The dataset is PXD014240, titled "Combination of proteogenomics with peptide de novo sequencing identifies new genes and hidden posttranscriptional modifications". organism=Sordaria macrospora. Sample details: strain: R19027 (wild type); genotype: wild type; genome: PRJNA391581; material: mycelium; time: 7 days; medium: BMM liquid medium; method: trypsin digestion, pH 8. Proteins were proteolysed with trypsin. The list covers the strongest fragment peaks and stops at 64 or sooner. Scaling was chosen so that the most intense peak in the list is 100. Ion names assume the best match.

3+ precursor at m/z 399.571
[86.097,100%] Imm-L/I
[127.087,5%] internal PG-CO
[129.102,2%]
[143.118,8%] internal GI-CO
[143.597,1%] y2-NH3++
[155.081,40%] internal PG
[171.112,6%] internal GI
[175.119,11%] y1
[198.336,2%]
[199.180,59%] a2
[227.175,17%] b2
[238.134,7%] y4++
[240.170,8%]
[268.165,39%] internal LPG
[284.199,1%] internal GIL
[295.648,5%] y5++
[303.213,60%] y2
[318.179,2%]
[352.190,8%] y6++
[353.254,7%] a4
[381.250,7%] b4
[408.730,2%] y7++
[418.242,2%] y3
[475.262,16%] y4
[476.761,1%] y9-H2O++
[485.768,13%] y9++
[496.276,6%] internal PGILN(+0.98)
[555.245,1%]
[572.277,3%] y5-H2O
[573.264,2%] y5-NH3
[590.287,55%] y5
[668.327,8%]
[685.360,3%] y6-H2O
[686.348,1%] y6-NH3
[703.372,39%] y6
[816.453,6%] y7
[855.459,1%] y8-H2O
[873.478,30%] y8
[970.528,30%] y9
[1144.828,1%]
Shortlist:
1. ILPGILN(+0.98)GDKR 0.99
Formula: C53H93N15O16
Matched intensity: 96%
From protein: Cytochrome b5 heme-binding domain-containing protein (SMACR_08743, A0A8S9A0V0)
Observed mass: 1195.691 Da
Residues the ladder does not order: none